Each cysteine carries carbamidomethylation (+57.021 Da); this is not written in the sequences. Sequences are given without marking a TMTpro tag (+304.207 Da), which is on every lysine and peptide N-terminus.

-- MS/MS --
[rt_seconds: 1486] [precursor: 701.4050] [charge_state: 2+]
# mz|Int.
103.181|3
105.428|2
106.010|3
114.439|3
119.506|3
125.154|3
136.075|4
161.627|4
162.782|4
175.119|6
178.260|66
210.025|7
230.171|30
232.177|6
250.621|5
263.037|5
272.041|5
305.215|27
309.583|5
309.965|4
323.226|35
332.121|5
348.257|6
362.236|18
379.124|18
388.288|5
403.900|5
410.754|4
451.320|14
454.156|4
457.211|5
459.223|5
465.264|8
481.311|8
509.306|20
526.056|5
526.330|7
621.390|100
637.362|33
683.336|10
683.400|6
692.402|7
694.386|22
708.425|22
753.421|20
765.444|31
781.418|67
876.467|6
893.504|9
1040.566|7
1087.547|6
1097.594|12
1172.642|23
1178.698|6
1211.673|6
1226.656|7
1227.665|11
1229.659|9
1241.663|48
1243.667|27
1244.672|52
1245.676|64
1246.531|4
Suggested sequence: GFQGSP[Oxidation]GK 70%
Precursor neutral mass: 1400.795 Da
Peak annotations: 621.390 (y3+), 781.418 (b5+), 637.362 (b3+), 765.444 (y5+), 305.215 (cleaved tag), 694.386 (b4+), 708.425 (y4+), 509.306 (b2+), 753.421 (a5+), 362.236 (b1+), 451.320 (y1+), 893.504 (y6+), 481.311 (a2+), 1040.566 (y7+), 692.402 (prec-H2O++)

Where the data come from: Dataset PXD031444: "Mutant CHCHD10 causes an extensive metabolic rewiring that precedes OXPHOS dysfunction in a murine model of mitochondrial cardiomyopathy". Material from Mus musculus was analysed. Recorded for this sample: material: heart. Protease used: trypsin. Fragment spectra were generated by HCD and measured on Orbitrap Fusion Lumos.